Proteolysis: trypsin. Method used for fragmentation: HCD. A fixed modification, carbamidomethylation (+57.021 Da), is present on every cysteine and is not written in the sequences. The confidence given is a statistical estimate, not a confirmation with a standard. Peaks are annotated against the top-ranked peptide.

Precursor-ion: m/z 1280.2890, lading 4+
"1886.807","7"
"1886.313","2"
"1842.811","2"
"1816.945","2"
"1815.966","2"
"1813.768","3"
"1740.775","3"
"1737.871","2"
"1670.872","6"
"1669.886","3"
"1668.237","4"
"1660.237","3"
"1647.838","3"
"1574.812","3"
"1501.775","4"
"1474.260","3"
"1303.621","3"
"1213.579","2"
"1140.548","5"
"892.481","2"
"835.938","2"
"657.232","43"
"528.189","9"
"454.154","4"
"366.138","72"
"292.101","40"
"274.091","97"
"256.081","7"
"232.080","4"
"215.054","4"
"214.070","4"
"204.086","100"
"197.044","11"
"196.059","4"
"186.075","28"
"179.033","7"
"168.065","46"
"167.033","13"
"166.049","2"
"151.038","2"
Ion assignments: none made
Top hit: none found
Precursor neutral mass: 5117.127 Da